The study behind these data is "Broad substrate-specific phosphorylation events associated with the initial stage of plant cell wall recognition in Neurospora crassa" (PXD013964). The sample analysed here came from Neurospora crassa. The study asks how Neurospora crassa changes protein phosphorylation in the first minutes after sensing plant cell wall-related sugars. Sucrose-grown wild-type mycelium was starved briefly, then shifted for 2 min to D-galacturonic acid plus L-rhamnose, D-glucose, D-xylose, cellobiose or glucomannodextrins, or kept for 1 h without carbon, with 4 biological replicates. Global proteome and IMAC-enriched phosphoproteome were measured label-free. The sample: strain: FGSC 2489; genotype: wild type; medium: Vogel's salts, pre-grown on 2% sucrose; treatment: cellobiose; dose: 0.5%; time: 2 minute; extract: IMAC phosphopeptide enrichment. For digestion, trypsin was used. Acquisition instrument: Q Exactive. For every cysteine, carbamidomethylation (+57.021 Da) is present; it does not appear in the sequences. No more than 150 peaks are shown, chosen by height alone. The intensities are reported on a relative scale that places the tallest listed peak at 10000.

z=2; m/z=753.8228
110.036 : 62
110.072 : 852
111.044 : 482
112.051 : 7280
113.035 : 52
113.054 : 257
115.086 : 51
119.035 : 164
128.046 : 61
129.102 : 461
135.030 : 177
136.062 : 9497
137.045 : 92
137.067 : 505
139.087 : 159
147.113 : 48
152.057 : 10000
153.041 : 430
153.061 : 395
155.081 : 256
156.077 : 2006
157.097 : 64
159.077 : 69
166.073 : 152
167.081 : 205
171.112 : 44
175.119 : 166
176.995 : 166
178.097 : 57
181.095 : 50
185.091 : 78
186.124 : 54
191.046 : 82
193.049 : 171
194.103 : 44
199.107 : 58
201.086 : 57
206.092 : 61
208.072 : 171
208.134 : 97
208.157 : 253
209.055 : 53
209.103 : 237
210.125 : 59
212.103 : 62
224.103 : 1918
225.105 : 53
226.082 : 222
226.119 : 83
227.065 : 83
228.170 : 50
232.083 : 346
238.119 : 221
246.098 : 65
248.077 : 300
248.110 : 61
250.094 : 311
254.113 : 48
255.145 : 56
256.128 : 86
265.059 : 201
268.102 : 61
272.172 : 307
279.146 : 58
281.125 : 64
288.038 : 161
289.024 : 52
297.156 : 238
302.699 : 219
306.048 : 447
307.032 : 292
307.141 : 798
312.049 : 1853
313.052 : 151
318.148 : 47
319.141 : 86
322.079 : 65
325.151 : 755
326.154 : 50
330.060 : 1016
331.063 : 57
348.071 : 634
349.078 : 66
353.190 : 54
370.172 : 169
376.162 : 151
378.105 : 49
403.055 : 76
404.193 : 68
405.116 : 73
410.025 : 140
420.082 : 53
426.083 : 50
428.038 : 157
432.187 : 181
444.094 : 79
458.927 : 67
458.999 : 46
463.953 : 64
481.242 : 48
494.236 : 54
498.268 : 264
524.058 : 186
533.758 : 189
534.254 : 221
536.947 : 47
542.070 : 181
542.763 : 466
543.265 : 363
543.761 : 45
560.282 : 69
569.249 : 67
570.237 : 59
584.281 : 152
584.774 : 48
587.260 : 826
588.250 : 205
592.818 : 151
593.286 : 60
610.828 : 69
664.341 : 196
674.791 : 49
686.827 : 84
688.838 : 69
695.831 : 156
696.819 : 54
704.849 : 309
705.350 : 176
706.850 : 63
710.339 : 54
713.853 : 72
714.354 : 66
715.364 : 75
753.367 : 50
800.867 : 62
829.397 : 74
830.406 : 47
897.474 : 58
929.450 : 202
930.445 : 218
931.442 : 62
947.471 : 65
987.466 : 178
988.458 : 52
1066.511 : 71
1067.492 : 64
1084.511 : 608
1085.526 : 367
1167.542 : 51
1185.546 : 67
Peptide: S[+79.9663]PGTPGTNKPNGYH (confidence 95%)
Modifications: phosphorylation on S1 | Precursor error: +0.7 ppm | Matched intensity: 18% | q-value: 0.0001 | Protein: Alpha-actinin (NCU06429, Q7RYY6) | Protein positions: 1014-1027 | Precursor neutral mass: 1505.631 Da
Peak identities: 156.077: y1+, 224.103: b3-H3PO4+, 110.072: Imm-H, 587.260: y5+, 325.151: b4-H3PO4+, 1084.511: y10+, 542.763: y10++, 543.265: y10++ isotope, 534.254: y10-NH3++, 930.445: y8+, 167.081: b2-H3PO4+, 265.059: b2+, 533.758: y10-H2O++, 987.466: y9+, 584.281: y11-H2O++, 376.162: y3+, 319.141: y2+, 829.397: y7+, 405.116: b4-H2O+, 1066.511: y10-H2O+, 322.079: b3+, 1067.492: y10-NH3+, 931.442: y8+ isotope, 593.286: y11++, 570.237: y5-NH3+, 494.236: y9++, 225.105: b3-H3PO4+ isotope, 326.154: b4-H3PO4+ isotope, 584.774: y11-NH3++, 830.406: y7+ isotope